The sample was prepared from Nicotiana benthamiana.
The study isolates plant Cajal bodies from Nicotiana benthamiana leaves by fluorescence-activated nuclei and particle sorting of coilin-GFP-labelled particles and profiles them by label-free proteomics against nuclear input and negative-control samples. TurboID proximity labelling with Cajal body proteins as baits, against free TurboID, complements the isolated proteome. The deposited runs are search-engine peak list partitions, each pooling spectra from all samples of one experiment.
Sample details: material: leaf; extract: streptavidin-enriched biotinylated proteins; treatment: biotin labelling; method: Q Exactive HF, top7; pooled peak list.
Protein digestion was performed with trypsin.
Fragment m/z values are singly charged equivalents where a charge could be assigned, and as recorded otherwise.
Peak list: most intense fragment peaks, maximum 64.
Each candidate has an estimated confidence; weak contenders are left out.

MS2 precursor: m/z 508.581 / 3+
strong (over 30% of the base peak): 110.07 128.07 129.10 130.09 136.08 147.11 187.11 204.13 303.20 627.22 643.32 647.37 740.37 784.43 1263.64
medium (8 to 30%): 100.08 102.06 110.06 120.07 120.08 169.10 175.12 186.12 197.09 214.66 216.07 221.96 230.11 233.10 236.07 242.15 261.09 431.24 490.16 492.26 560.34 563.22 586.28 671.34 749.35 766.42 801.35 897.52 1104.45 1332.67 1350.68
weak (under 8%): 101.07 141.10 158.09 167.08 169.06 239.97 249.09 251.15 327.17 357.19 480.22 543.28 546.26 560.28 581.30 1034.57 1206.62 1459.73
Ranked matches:
* [Acetyl]-MSGGDHIHSGTVVGK (confidence 0.85)
PTMs: acetylation on the N-terminus
Formula: C63H102N20O22S
Bond coverage: 11 of 14
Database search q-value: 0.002
Observed mass: 1522.721 Da
Fragment matches:
H immonium: 110.07
y1-H2O: 129.10
y1-NH3: 130.09
y1: 147.11
y2-H2O: 186.12
y2-NH3: 187.11
y2: 204.13
a2: 233.10
int HI: 251.15
b2: 261.09
y3: 303.20
b5: 490.16
y6: 560.34
b6: 627.22
y7: 647.37
y8-H2O: 766.42
y8: 784.43
y9: 897.52
y10: 1034.57
b11-H2O: 1104.45
y12: 1206.62
y13: 1263.64
y14-H2O: 1332.67
y14: 1350.68